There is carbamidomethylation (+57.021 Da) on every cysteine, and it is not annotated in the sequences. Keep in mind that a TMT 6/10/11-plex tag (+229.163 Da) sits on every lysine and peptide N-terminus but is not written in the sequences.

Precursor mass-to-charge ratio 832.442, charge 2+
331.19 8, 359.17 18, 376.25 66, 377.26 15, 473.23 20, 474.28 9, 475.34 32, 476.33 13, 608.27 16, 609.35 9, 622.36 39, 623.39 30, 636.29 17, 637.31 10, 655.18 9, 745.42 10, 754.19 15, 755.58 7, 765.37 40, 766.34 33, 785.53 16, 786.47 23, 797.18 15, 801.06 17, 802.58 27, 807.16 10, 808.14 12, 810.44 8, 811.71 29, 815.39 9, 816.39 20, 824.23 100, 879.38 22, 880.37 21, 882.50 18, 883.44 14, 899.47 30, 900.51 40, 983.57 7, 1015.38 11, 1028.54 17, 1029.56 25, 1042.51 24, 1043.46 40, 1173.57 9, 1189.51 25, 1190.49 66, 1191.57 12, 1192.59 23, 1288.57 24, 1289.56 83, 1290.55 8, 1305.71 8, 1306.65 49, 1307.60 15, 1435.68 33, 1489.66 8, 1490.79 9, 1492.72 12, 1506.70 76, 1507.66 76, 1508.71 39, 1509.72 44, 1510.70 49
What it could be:
#1 ENYENYFVK (99%)
Formula: C72[13C]8H116N14[15N]2O22; Calculated mass: 1662.8659 Da; Matched intensity: 36%; Bonds covered: 8 of 8; Measured neutral mass: 1662.869 Da
Peak annotations:
331.19 8 [a1], 359.17 18 [b1], 376.25 66 [y1], 377.26 15 [y1 isotope], 473.23 20 [b2], 474.28 9 [?], 475.34 32 [y2], 476.33 13 [y2 isotope], 608.27 16 [a3], 609.35 9 [?], 622.36 39 [y3], 623.39 30 [?], 636.29 17 [b3], 637.31 10 [?], 655.18 9 [?], 745.42 10 [?], 754.19 15 [?], 755.58 7 [?], 765.37 40 [b4], 766.34 33 [?], 785.53 16 [y4], 786.47 23 [?], 797.18 15 [?], 801.06 17 [?], 802.58 27 [?], 807.16 10 [?], 808.14 12 [?], 810.44 8 [?], 811.71 29 [?], 815.39 9 [?], 816.39 20 [?], 824.23 100 [precursor-NH3++], 879.38 22 [b5], 880.37 21 [?], 882.50 18 [y5-NH3], 883.44 14 [?], 899.47 30 [y5], 900.51 40 [?], 983.57 7 [?], 1015.38 11 [?], 1028.54 17 [y6], 1029.56 25 [?], 1042.51 24 [b6], 1043.46 40 [?], 1173.57 9 [y7-H2O], 1189.51 25 [b7], 1190.49 66 [?], 1191.57 12 [y7], 1192.59 23 [?], 1288.57 24 [b8], 1289.56 83 [?], 1290.55 8 [?], 1305.71 8 [y8], 1306.65 49 [?], 1307.60 15 [?], 1435.68 33 [?], 1489.66 8 [?], 1490.79 9 [?], 1492.72 12 [?], 1506.70 76 [?], 1507.66 76 [?], 1508.71 39 [?], 1509.72 44 [?], 1510.70 49 [?]

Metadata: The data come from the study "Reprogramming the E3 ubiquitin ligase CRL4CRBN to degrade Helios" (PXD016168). Sample origin: Homo sapiens. Experimental condition: run type: fraction series; strain: Jurkat; material: cells; health: T-cell acute lymphoblastic leukemia cell line; time: 4 hours; tmt channels: vehicle (DMSO) x3, ALV1 1 µM, ALV2 1 µM; fraction: 6. Protease: trypsin. Fragmentation: CID; instrument: Orbitrap Fusion Lumos. Low-resolution MS/MS; allow 0.5 m/z on fragment masses.